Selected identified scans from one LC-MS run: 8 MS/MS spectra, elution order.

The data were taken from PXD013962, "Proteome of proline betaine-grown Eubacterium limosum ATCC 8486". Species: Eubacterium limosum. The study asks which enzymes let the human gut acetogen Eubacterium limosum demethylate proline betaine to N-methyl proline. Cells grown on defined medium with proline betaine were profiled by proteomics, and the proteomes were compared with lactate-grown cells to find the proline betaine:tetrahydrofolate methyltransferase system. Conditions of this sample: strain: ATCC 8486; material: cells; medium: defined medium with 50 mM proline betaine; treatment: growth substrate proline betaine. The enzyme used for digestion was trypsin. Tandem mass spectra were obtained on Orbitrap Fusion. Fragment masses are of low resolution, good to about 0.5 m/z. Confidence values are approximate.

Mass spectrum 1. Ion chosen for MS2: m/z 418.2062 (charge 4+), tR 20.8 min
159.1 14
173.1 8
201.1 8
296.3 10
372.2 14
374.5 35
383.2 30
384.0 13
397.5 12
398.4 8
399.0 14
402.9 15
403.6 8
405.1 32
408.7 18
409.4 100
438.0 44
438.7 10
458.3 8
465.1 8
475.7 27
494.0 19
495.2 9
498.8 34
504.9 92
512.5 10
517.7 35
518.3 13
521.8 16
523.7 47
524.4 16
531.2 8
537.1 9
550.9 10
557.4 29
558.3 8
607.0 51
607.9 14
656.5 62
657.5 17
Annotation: y3 +MMK at 409.4; y6++ +EHE at 402.9; y8++ +HT at 521.8; y10++ +VA at 607.0; y10+++ at 405.1; y11++ +V at 656.5; y11+++ at 438.0; y13+++ +SL at 504.9; y14+++ +G at 523.7; b2 +TG at 159.1; b5 +SLV at 458.3; b8++ +VAH at 383.2; b8-H2O++ at 374.5; b6 or y9++ at 557.4
Proposed peptide: TGSLVVAHTEHEMMK 0.99
Mass error: -0.4 ppm; Cleavages seen: 8 of 14; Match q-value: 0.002; Observed mass: 1668.796 Da

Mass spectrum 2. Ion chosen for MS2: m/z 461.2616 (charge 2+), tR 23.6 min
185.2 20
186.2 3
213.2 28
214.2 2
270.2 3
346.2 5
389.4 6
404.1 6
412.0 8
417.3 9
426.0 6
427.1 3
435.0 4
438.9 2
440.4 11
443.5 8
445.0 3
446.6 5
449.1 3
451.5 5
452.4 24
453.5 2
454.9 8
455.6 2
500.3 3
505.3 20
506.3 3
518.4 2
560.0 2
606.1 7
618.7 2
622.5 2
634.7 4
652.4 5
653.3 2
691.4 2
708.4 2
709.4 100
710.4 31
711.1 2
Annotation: y3 +TQR at 404.1; y4 +T at 505.3; y5 +F at 652.4; y6 +G at 709.4; y7++ +L at 412.0; b2 +VL at 213.2; b3 +G at 270.2; b4 +F at 417.3; b5 +T at 518.4; y6-H2O at 691.4; b5-H2O at 500.3; a2 at 185.2; prec-H2O++ at 452.4; y4 iso1 at 506.3; y5 iso1 at 653.3; y6 iso1 at 710.4
Proposed peptide: VLGFTTQR 0.99
Mass error: +0.7 ppm; Cleavages seen: 5 of 7; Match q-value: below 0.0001; Observed mass: 920.509 Da

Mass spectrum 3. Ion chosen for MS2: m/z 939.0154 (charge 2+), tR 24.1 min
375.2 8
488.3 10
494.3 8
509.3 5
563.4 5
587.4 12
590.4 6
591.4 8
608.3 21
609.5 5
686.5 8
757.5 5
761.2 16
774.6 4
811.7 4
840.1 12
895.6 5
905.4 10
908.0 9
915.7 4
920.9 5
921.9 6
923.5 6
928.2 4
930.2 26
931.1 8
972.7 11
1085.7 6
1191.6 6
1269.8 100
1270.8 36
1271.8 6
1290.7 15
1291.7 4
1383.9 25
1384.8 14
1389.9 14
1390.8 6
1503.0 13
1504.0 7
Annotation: y5 at 375.2; y6 +I at 488.3; y7 +V at 587.4; y8 +V at 686.5; y9 +A at 757.5; y11 +NT at 972.7; y12 +L at 1085.7; y14 +PS at 1269.8; y15 +N at 1383.9; y16++ +H at 761.2; y17++ +T at 811.7; y18++ +G at 840.1; b5 at 494.3; b6 +N at 608.3; b9 +PSL at 905.4; b12 +NTA at 1191.6; b13 +V at 1290.7; b14 +V at 1389.9; b15 +I at 1503.0; b6-H2O at 590.4; b6-NH3 at 591.4; b8-H2O at 774.6; prec-H2O++ at 930.2; b6 iso1 at 609.5; y14 iso1 at 1270.8; b13 iso1 at 1291.7; y15 iso1 at 1384.8; b14 iso1 at 1390.8; b15 iso1 at 1504.0
Proposed peptide: VVGTHNPSLNTAVVIGGGGK 0.99
Mass error: -0.2 ppm; Cleavages seen: 12 of 19; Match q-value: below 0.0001; Observed mass: 1876.016 Da

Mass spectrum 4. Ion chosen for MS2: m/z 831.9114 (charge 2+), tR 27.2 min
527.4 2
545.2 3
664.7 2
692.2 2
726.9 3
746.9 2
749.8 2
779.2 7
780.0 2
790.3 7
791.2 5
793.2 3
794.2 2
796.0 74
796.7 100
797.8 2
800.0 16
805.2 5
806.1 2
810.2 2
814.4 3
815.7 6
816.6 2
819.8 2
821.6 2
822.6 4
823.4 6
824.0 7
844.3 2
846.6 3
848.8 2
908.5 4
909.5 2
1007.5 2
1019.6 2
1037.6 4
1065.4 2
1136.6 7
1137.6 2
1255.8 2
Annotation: y5 at 545.2; y7 +YI at 821.6; y8 +S at 908.5; y9 +E at 1037.6; y10 +V at 1136.6; y14++ at 746.9; b6 at 527.4; y9-H2O at 1019.6; y8 iso1 at 909.5; y10 iso1 at 1137.6
Proposed peptide: VAAEGVVESYIHM[+15.9949]GGK 0.90
Mass error: -0.0 ppm; Cleavages seen: 6 of 15; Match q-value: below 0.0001; Observed mass: 1661.808 Da

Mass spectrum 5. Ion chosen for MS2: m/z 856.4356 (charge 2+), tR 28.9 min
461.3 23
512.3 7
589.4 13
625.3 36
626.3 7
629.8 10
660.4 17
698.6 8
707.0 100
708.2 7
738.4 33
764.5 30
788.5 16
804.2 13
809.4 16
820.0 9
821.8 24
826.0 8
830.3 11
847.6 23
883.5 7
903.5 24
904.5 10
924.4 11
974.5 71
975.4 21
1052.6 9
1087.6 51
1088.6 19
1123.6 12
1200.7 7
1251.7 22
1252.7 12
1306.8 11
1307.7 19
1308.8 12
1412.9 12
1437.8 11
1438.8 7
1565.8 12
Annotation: y3 +WQK at 461.3; y4 +Q at 589.4; y5 +A at 660.4; y6 +Q at 788.5; y7 +D at 903.5; y8 +A at 974.5; y9 +I at 1087.6; y10 +I at 1200.7; y12 +PD at 1412.9; y12++ at 707.0; y13++ +D at 764.5; b5 at 512.3; b6 +I at 625.3; b7 +I at 738.4; b8 +A at 809.4; b9 +D at 924.4; b10 +Q at 1052.6; b11 +A at 1123.6; b12 +Q at 1251.7; b13 +W at 1437.8; b14 +Q at 1565.8; prec-H2O++ at 847.6; b6 iso1 at 626.3; y7 iso1 at 904.5; y8 iso1 at 975.4; y9 iso1 at 1088.6; b12 iso1 at 1252.7; b13 iso1 at 1438.8
Proposed peptide: IADPDIIADQAQWQK 0.99
Mass error: -0.6 ppm; Cleavages seen: 12 of 14; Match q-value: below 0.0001; Observed mass: 1710.857 Da

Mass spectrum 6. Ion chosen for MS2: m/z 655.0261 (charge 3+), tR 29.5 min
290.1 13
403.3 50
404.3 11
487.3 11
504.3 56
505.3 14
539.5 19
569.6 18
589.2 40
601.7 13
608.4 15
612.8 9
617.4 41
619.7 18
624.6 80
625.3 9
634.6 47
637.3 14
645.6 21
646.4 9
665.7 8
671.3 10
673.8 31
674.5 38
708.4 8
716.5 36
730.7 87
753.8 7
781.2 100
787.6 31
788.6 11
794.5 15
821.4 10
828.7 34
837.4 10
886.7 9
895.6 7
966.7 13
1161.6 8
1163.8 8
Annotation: y2 +DR at 290.1; y3 +I at 403.3; y4 +T at 504.3; y5 +I at 617.4; y6 +V at 716.5; y7 +A at 787.6; b7 at 821.4; b10++ +QGA at 539.5; b11++ +V at 589.2; b12++ +A at 624.6; b13++ +V at 673.8; b14++ +I at 730.7; b15++ +T at 781.2; b16++ +I at 837.4; y4-NH3 at 487.3; b16-H2O++ at 828.7; y8 or b17-NH3++ at 886.7; y4 iso1 at 505.3; y7 iso1 at 788.6
Proposed peptide: GFVKYEPQGAVAVITIDR 0.90
Mass error: -0.5 ppm; Cleavages seen: 8 of 17; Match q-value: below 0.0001; Observed mass: 1962.056 Da

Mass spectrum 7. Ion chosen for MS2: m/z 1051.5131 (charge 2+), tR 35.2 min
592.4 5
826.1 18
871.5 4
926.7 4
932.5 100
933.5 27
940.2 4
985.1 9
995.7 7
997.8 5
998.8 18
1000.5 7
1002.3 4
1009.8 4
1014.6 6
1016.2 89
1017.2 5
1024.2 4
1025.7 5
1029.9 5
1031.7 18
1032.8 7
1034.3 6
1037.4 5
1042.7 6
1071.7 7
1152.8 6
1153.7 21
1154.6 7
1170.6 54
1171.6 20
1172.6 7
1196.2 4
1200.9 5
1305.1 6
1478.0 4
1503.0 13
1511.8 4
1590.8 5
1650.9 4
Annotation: y6 at 592.4; y9 +PGW at 932.5; y10 +V at 1031.7; y15 at 1590.8; b8 at 871.5; b9 +E at 1000.5; b10 +A at 1071.7; b11 +V at 1170.6; y10-NH3 at 1014.6; b11-NH3 at 1153.7; b16-H2O at 1650.9; prec-H2O++ at 1042.7; y9 iso1 at 933.5; y10 iso1 at 1032.8; b11-NH3 iso1 at 1154.6; b11 iso1 at 1171.6
Proposed peptide: GNINILMDEAVPGWSADTAK 0.90
Mass error: -1.6 ppm; Cleavages seen: 6 of 19; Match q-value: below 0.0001; Observed mass: 2101.012 Da

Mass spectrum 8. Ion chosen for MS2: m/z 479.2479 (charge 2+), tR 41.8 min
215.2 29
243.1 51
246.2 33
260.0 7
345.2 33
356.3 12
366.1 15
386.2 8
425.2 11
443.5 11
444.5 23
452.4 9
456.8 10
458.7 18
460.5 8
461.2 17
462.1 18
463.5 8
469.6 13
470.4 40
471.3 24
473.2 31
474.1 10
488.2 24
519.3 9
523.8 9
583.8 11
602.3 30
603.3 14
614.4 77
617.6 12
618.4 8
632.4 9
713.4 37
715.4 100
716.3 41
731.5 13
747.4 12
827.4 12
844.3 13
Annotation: y4 at 488.2; y5 +N at 602.3; y6 +I at 715.4; y7 +E at 844.3; b2 +LE at 243.1; b3 +I at 356.3; y7-NH3 at 827.4; a2 at 215.2; prec-H2O++ at 470.4; y5 iso1 at 603.3; y6 iso1 at 716.3
Proposed peptide: LEINPEDK 0.99
Mass error: -0.2 ppm; Cleavages seen: 4 of 7; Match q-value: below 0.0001; Observed mass: 956.481 Da